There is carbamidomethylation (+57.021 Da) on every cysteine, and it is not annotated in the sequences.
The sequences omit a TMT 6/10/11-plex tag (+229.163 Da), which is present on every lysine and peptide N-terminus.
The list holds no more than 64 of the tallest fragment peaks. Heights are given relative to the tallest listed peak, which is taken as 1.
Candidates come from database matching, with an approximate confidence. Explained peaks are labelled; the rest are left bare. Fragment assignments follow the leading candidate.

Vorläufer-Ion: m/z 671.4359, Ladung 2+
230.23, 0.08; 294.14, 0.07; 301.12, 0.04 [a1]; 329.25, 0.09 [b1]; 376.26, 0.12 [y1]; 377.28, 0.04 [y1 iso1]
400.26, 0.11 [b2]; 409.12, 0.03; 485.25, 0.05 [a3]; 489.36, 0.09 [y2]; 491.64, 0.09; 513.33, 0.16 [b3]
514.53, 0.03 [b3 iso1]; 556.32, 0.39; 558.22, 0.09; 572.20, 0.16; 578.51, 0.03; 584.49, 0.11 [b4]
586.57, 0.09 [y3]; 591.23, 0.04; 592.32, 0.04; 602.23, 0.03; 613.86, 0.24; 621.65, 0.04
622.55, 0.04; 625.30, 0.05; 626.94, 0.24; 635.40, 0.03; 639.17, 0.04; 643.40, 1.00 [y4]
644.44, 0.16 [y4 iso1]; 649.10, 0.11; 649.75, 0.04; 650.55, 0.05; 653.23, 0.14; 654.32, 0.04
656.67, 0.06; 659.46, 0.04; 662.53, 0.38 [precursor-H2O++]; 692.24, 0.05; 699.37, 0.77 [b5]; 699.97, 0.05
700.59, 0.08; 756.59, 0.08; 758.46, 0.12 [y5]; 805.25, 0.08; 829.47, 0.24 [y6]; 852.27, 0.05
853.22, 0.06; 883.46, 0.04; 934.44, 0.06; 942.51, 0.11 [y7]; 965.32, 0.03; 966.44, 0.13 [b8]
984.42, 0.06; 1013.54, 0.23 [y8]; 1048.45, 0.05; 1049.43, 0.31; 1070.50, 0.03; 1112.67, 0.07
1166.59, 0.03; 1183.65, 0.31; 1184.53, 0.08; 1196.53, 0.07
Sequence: VAIADGPLK (near certain)
Mods: only the fixed ones
Mass error: +10.4 ppm
Intensity explained: 52%
Cleavages seen: 8 of 8
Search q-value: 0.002
Protein match: Thiol peroxidase (tpx, P0A864)
Protein's organism: Escherichia coli
Precursor neutral mass: 1340.857 Da
Specificity: one end was not made by the enzyme
Order not fixed by the main ion series: none

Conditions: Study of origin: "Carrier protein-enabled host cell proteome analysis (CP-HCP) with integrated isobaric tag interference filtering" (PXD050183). Biological source: Escherichia coli. Sample details: strain: DH5-alpha; material: cell lysate digest; medium: LB broth. The enzyme used for digestion was trypsin. Spectra were acquired by CID fragmentation; the instrument was Orbitrap Fusion. Fragment m/z values are accurate only to about 0.5.